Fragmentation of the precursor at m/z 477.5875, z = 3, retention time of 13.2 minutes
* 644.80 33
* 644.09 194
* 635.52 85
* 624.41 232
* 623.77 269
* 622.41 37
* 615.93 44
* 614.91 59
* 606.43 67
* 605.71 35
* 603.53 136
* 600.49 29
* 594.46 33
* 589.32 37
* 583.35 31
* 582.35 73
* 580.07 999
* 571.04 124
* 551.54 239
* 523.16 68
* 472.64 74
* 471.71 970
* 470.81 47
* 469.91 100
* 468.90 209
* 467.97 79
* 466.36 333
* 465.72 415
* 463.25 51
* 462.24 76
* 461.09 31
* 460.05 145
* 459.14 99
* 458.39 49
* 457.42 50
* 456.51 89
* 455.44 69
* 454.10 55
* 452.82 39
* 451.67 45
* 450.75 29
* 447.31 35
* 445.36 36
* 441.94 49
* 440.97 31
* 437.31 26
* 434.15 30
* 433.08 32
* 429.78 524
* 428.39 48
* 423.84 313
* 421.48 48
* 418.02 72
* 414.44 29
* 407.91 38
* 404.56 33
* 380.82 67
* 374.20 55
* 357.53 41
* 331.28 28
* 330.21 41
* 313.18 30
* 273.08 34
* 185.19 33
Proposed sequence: GSQGGTTQRVQGVR
Estimated probability: 99%
PTMs: none | Elemental formula: C56H99N23O21 | Precursor error: +1.5 ppm | Intensity explained: 42% | Cleavages seen: 5 of 13 | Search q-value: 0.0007 | Neutral mass: 1429.741 Da | Residues the ladder does not order: G1-S2, G5-T7, Q8-V10, Q11-R14
Peak labels:
580.07: y11^2+
471.71: precursor-H2O^3+
429.78: y12^3+
551.54: y10^2+
644.09: y12^2+
459.14: y4
330.21: b4
589.32: b7
273.08: b3

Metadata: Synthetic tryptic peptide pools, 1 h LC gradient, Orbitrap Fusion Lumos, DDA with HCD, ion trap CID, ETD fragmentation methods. The sample: run type: standard; material: synthetic tryptic peptide pool. The fragments were produced by CID. Fragment tolerance: 0.5 m/z. Material: synthetic peptides.